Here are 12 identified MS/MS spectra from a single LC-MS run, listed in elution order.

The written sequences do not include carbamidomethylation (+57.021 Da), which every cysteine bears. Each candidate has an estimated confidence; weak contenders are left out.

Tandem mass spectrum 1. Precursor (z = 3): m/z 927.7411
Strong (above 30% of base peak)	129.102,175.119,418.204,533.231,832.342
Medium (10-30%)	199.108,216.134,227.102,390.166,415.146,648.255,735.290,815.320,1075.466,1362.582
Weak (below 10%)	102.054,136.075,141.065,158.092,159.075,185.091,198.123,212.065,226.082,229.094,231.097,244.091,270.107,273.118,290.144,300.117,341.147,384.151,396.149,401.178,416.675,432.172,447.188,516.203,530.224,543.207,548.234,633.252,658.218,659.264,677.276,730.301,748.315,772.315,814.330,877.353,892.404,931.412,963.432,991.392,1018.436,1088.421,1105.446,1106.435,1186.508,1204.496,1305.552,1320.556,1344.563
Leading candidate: SKPEYGTEAENNVGTEGSVPSDDQDR
ID confidence: 0.98
Cleavages seen: 17 of 25
Precursor neutral mass: 2780.201 Da
Peak annotations:
y7	832.342
y3	418.204
y1	175.119
y4	533.231
y10	1075.466
internal PE	227.102
y6	735.290
b2	216.134
y7-NH3	815.320
y13	1362.582
internal PEY	390.166
y5	648.255
b2-NH3	199.108
internal PSDD	415.146
internal PEYGTE	677.276
y9	1018.436
y8	931.412
y7 2+	416.675
y11	1204.496
internal EN	244.091
b2-H2O	198.123
internal NN	229.094
y7-H2O	814.330
internal TE	231.097
b8	892.404
y3-NH3	401.178
y1-NH3	158.092
y2	290.144
internal PSD	300.117
internal EN-H2O	226.082
internal GT-H2O	141.065
internal PEYGT	548.234
Imm-E	102.054
y13-H2O	1344.563
internal GT	159.075
y12	1305.552
b9	963.432
b12	1320.556
internal PS	185.091
Imm-Y	136.075
internal PEYG	447.188
internal PSDDQ	543.207
y4-NH3	516.203
y2-NH3	273.118

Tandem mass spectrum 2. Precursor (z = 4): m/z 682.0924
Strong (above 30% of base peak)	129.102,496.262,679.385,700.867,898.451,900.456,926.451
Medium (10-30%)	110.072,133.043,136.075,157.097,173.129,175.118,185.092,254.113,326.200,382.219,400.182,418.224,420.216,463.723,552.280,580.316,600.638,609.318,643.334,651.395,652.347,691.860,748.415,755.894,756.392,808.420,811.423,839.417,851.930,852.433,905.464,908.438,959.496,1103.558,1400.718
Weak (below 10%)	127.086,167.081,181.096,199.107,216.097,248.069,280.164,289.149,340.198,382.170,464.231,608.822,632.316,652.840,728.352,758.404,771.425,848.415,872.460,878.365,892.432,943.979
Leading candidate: GPARPTVCSPSSQPSLGSSTKFPSHR
ID confidence: 0.99
Cleavages seen: 17 of 25
Precursor neutral mass: 2724.340 Da
Peak annotations:
y13 2+	700.867
y4	496.262
b9	926.451
b7	679.385
y17 2+	900.456
a9	898.451
y5	643.334
internal SP	185.092
y10	1103.558
y13	1400.718
y1	175.118
y14-NH3 2+	756.392
y16 2+ iso1	852.433
Imm-C(cam)	133.043
y15 2+	808.420
b8	839.417
y14-H2O 2+	755.894
b8 2+	420.216
internal SP-CO	157.097
y16 2+	851.930
internal PSSQ	400.182
b4	382.219
Imm-H	110.072
a7	651.395
b9 2+	463.723
y11 2+ iso1	609.318
y17 3+	600.638
y10 2+	552.280
b9-H2O	908.438
y12 2+	652.347
a8	811.423
y13-H2O 2+	691.860
y8	959.496
b6	580.316
b7 2+	340.198
y11 2+	608.822
y6	771.425
internal SQ	216.097
y7	872.460
y18 2+	943.979
internal PT	199.107
internal CS	248.069
internal PT-H2O	181.096
internal SP-H2O	167.081
a2	127.086

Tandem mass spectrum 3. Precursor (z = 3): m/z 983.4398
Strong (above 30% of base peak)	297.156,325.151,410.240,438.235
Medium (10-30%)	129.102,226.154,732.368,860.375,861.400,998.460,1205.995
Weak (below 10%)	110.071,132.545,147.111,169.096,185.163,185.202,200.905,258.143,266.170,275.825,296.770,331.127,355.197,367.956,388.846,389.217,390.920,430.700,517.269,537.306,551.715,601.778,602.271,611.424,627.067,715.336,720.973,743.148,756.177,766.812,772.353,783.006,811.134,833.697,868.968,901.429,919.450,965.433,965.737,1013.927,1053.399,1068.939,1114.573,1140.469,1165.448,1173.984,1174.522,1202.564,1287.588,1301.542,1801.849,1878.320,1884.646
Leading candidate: QNVLVPKEESSSDSDMGFHESQQNQK
ID confidence: 0.90
Cleavages seen: 7 of 25
Precursor neutral mass: 2947.298 Da
Peak annotations:
b3-NH3	325.151
b4-NH3	438.235
y1-H2O	129.102
y7	861.400
y8	998.460
y6	732.368
y4	517.269
y1	147.111
internal PKE	355.197
y20-H2O 2+	1140.469
y3	389.217
y2-NH3	258.143
b5-NH3	537.306
y10 2+	601.778
y6-NH3	715.336
y10	1202.564
Imm-H	110.071

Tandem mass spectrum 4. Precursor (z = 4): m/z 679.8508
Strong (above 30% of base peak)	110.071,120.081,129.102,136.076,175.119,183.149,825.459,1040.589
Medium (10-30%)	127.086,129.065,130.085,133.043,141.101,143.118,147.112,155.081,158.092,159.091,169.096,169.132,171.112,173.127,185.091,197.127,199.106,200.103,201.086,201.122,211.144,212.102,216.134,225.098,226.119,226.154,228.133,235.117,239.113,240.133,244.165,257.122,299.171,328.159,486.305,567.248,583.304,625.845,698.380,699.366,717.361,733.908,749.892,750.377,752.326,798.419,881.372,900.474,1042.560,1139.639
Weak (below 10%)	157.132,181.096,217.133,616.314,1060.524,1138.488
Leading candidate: SHDNLNAEAQGLAGAQVSKPQNPITR
ID confidence: 0.90
Cleavages seen: 11 of 25
Precursor neutral mass: 2715.374 Da
Peak annotations:
y7	825.459
Imm-H	110.071
y1	175.119
y9	1040.589
b7	752.326
b2	225.098
b5	567.248
internal AQG	257.122
internal AGA	200.103
y4	486.305
b8	881.372
y13 2+	698.380
internal AGAQ	328.159
y10	1139.639
y11-NH3 2+	625.845
y1-NH3	158.092
y14 2+	733.908
internal LNA	299.171

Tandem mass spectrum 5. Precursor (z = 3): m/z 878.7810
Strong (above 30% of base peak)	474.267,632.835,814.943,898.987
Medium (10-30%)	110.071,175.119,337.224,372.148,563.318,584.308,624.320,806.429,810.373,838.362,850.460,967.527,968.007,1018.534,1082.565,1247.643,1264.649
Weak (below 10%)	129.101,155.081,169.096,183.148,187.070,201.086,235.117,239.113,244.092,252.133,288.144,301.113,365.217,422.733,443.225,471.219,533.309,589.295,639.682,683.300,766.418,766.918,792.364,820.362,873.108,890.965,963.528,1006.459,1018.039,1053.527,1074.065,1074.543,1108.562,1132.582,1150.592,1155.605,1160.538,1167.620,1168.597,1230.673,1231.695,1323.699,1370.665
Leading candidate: GGGEAVETHPAPGPLPPPEVRDIGER
ID confidence: 0.99
Cleavages seen: 16 of 25
Precursor neutral mass: 2633.321 Da
Peak annotations:
y17 2+	898.987
y15 2+	814.943
y11 2+	632.835
y4	474.267
y1	175.119
b9	838.362
y16 2+	850.460
y11-NH3	1247.643
b5	372.148
Imm-H	110.071
y11	1264.649
a9	810.373
y19 2+ iso1	1018.534
y20 2+	1082.565
y11-NH3 2+	624.320
y18 2+	967.527
y15-NH3 2+	806.429
y10 2+	584.308
internal PGPL	365.217
y7 2+	422.733
b11	1006.459
y19 2+	1018.039
b9-H2O	820.362
internal HP	235.117
y10	1167.620
y10-NH3	1150.592
y14 2+ iso1	766.918
internal TH	239.113
internal PG	155.081
internal PGP	252.133
y20-NH3 2+	1074.065
b6	471.219
parent-NH3 3+	873.108
b13	1160.538
b8-H2O	683.300
internal GE	187.070
a6	443.225
b4	301.113
y5	589.295
internal PA	169.096
y9-NH3	1053.527
internal PAPGPL	533.309
internal EA	201.086
internal GGE	244.092
b15	1370.665
y14 2+	766.418

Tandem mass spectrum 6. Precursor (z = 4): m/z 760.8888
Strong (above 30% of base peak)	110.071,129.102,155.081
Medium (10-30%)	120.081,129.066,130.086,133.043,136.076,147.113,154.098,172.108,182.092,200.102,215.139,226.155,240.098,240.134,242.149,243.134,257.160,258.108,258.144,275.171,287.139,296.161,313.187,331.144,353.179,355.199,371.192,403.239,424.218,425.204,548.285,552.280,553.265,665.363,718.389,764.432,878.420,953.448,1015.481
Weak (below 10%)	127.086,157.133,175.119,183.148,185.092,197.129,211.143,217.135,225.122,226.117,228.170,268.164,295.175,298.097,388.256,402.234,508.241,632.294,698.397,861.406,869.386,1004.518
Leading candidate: QALEQLVKPKELNGENAYHCGLCLQK
ID confidence: 0.90
Cleavages seen: 9 of 25
Precursor neutral mass: 3039.526 Da
Peak annotations:
y1-H2O	129.102
Imm-H	110.071
Imm-Y	136.076
internal LEQ	371.192
internal KP	226.155
b5-H2O	552.280
y2-NH3	258.144
a2	172.108
y7	878.420
y1	147.113
internal EQ-H2O	240.098
b2-H2O	182.092
y1-NH3	130.086
internal LE	243.134
b2	200.102
b6-H2O	665.363
b3-NH3	296.161
internal EQ	258.108
y8	1015.481
b4-H2O	424.218
internal CGL	331.144
internal LEQ-H2O	353.179
Imm-C(cam)	133.043
internal QL	242.149
y2-H2O	257.160
b4-NH3	425.204
internal PKE	355.199
b5-NH3	553.265
b3	313.187
b7-H2O	764.432
internal LE-CO	215.139
y6	718.389
y4	548.285
y2	275.171
y3	388.256
internal HC	298.097
b3-H2O	295.175
internal VK	228.170
b18-H2O 2+	1004.518
y7-NH3	861.406
internal LE-H2O	225.122
y8 2+	508.241

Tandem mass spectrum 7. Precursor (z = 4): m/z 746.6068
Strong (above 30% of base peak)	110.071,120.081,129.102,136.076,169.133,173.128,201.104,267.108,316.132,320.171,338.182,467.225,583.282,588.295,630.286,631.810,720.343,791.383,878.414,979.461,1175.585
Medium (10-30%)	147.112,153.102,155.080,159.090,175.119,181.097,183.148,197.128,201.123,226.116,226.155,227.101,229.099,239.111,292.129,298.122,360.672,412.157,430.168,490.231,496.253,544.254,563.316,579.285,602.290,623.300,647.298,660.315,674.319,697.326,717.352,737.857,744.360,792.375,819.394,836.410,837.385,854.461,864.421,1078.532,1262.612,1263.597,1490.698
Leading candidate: SIHEYPKYQAEFPMSPVTSAHSGTYR
ID confidence: 0.98
Cleavages seen: 17 of 25
Precursor neutral mass: 2982.398 Da
Peak annotations:
Imm-H	110.071
y9	979.461
y11	1175.585
Imm-Y	136.076
y12 2+	631.810
y5	583.282
b4	467.225
y6	720.343
y11 2+	588.295
b5	630.286
b3	338.182
y8	878.414
Imm-F	120.081
internal PMS	316.132
a2	173.128
y7	791.383
b3-H2O	320.171
internal PV-CO	169.133
internal HE	267.108
internal PM-CO	201.104
internal PM	229.099
y12	1262.612
y4	496.253
y9 2+	490.231
y1	175.119
internal PV	197.128
internal PMS-H2O	298.122
internal YQ	292.129
internal PK	226.155
y15 2+	819.394
y10	1078.532
y12-NH3 2+	623.300
y14	1490.698
y11-H2O 2+	579.285
y6 2+	360.672
y13 2+	697.326
a5	602.290
b2	201.123

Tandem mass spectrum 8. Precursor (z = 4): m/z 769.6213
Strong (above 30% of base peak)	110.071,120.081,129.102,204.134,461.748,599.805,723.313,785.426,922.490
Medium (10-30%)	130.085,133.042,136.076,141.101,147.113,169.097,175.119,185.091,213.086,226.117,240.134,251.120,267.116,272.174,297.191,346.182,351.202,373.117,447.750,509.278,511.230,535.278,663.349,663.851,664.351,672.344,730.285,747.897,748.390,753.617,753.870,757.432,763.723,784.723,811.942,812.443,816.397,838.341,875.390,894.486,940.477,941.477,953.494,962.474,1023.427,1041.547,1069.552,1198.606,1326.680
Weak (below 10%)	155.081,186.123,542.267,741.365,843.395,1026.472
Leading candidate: QLQRYLHFEKPAKPANMGQDPDCFGK
ID confidence: 0.90
Cleavages seen: 7 of 25
Precursor neutral mass: 3074.456 Da
Peak annotations:
y1-H2O	129.102
y6	723.313
b6-NH3	785.426
Imm-H	110.071
Imm-F	120.081
b7-NH3 2+	461.748
b7-NH3	922.490
b9-NH3 2+	599.805
y2	204.134
y4	511.230
internal KPA	297.191
Imm-Y	136.076
internal PA	169.097
b10-NH3 2+ iso1	664.351
b13-NH3 2+ iso1	812.443
y1	147.113
y3	351.202
b5-NH3	672.344
b9-NH3	1198.606
b10-NH3 2+	663.851
b8-NH3 2+	535.278
internal PA-CO	141.101
internal DP	213.086
b10-NH3	1326.680
y7	838.341
b4-NH3	509.278
y9	1023.427
y1-NH3	130.085
internal DP-CO	185.091
Imm-C(cam)	133.042
internal PDC	373.117
b8-NH3	1069.552
b13-NH3 2+	811.942
b12-NH3 2+	747.897
y2-H2O	186.123

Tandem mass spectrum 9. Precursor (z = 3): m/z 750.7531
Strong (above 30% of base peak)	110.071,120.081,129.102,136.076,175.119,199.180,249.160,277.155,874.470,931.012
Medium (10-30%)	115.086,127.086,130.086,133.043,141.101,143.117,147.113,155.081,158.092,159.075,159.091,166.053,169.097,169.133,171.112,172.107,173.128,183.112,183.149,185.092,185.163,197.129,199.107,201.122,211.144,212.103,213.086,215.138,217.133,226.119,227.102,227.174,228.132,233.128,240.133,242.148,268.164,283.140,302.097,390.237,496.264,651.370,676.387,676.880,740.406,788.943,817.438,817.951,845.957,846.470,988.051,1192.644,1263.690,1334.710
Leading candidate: YLLLGGGPGAAAGGAGGRGPGLIAAR
ID confidence: 0.90
Cleavages seen: 9 of 25
Precursor neutral mass: 2249.237 Da
Peak annotations:
Imm-Y	136.076
a2	249.160
b2	277.155
y22 2+	874.470
y1	175.119
y23 2+	931.012
internal PGA	226.119
y21 2+	845.957
internal GGP	212.103
y19 2+	788.943
y16 2+	676.387
y15-NH3	1263.690
internal GPGA	283.140
y14-NH3	1192.644
b3	390.237
y20 2+	817.438
y1-NH3	158.092
y18 2+	740.406
internal LGG	228.132
internal PGL	268.164
y16-NH3	1334.710

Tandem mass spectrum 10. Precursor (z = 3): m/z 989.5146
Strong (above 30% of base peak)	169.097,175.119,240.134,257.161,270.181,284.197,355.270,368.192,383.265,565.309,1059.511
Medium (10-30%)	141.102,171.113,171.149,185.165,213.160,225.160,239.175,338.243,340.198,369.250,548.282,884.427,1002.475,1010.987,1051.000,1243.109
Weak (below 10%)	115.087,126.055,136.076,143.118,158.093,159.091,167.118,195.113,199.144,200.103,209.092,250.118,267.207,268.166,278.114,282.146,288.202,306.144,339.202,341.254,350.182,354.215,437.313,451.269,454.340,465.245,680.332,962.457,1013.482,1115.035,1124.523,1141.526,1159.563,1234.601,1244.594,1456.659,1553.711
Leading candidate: LGLVVPAAQPPPSWQQRQEGFDNYLR
ID confidence: 0.99
Cleavages seen: 14 of 25
Precursor neutral mass: 2965.522 Da
Peak annotations:
b3	284.197
y4	565.309
internal GLV	270.181
internal PAA	240.134
a4	355.270
internal PA	169.097
y1	175.119
y17 2+	1059.511
internal PAAQ	368.192
b4	383.265
y21 2+	1243.109
internal PA-CO	141.102
b2	171.113
internal LV-CO	185.165
y7	884.427
y17-NH3 2+	1051.000
internal LV	213.160
internal GLVV	369.250
y16-NH3 2+	1002.475
y16 2+	1010.987
y4-NH3	548.282
internal VV-CO	171.149
a2	143.118
y21-NH3 2+	1234.601
y15 2+	962.457
internal PAAQP	465.245
y3	451.269
internal AQ	200.103
internal VV	199.144
y9	1141.526
internal PP	195.113
internal VPA	268.166
Imm-Y	136.076
internal PPS	282.146
y1-NH3	158.093
y2	288.202
internal PP-CO	167.118
y18-NH3 2+	1115.035
internal VPAA	339.202
y5	680.332
internal NY	278.114
Imm-W	159.091
internal NY-CO	250.118

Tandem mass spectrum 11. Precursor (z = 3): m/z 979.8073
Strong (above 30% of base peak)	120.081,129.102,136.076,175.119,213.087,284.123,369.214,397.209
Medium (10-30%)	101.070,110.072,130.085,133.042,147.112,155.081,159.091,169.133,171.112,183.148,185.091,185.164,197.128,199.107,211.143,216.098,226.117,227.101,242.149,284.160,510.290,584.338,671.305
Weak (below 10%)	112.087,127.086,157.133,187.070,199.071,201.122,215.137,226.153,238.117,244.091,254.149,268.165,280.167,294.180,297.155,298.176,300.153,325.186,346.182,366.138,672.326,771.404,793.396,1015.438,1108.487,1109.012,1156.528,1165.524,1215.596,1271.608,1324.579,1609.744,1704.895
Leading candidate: PDAIIVIGEGSQMGLDECQFQFRNGR
ID confidence: 0.90
Cleavages seen: 10 of 25
Precursor neutral mass: 2936.400 Da
Peak annotations:
b3	284.123
b2	213.087
Imm-F	120.081
a4	369.214
b4	397.209
y1	175.119
y10 2+	671.305
a2	185.091
b5	510.290
Imm-Q	101.070
Imm-C(cam)	133.042
y10-NH3	1324.579
Imm-R-NH3	112.087
y19 2+	1108.487
y13-NH3	1609.744
internal GEG	244.091
y20-NH3 2+	1156.528
y17 2+	1015.438
internal DAI	300.153
y3	346.182
y5 2+	325.186

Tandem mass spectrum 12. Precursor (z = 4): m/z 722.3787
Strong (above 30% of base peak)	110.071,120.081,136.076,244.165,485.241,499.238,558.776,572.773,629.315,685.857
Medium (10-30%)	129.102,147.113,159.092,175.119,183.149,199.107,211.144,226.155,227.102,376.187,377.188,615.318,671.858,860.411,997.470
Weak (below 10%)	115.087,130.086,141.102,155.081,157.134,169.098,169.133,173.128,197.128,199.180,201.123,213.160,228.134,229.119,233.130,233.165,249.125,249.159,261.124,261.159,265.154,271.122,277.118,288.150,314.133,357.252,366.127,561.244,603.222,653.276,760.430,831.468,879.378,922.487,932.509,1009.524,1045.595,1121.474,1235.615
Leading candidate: MRPLSMSGHFLLAPIPESSSDYLLPK
ID confidence: 0.90
Cleavages seen: 12 of 25
Precursor neutral mass: 2885.486 Da
Peak annotations:
b10 2+	572.773
b9 2+	499.238
b11 2+	629.315
Imm-F	120.081
y2	244.165
Imm-H	110.071
b12 2+	685.857
Imm-Y	136.076
y1-H2O	129.102
internal PE	227.102
internal PL-CO	183.149
internal PE-CO	199.107
b8	860.411
internal PL	211.144
y1	147.113
b9	997.470
y2-H2O	226.155
y3	357.252
internal PES	314.133
internal PESSSD	603.222
y1-NH3	130.086
internal FL-CO	233.165
b2-NH3	271.122
y9	1009.524
internal FL	261.159
internal AP	169.098
internal LS	201.123
y8	922.487
b2	288.150
internal LS-CO	173.128
internal SDY	366.127
internal AP-CO	141.102
y11	1235.615
Probable co-eluting peptide: AAAEHCHSSGLPYWLYLTAETLKNR (4+), giving y1 175.119, y6 760.430, y7 831.468, y9 1045.595, b11 1121.474

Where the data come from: Experimental condition: run type: standard. The fragmentation method was HCD. No biological sample was used; the peptides were synthesised.